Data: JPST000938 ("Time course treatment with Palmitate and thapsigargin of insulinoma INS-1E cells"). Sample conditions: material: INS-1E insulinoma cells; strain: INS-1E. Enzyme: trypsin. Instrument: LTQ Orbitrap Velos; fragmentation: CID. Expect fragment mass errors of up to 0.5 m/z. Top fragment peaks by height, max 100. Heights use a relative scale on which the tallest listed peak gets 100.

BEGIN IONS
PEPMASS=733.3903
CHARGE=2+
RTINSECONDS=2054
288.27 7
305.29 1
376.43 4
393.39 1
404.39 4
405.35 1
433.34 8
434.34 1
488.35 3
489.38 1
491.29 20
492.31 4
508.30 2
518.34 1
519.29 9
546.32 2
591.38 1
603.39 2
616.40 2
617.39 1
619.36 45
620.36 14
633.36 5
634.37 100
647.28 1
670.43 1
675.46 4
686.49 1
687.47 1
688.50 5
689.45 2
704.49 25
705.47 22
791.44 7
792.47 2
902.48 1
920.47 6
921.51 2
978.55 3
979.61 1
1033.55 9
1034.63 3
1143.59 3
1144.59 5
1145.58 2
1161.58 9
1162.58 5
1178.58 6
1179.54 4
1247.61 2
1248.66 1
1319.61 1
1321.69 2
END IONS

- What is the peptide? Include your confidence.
  [iTRAQ8plex]-QLESSEAEIR, secure

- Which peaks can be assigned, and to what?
  - 288.27: y2
- 488.35: y4
- 704.49: y6
- 791.44: y7
- 920.47: y8
- 1033.55: y9
- 433.34: b1
- 546.32: b2
- 675.46: b3
- 978.55: b6
- 1178.58: b8
- 902.48: y8-H2O
- 1161.58: b8-NH3
- 434.34: b1 isotope
- 489.38: y4 isotope
- 792.47: y7 isotope
- 921.51: y8 isotope
- 979.61: b6 isotope
- 1034.63: y9 isotope
- 1162.58: b8-NH3 isotope
- 1179.54: b8 isotope

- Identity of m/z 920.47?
  For m/z 920.47, the assignment is y8: the last 8 residues (ESSEAEIR), charge 1+.

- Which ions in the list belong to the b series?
  b1, b2, b3, b6 and b8.

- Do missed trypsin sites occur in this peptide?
  No missed cleavages.

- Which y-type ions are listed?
  y2, y4, y6, y7, y8 and y9.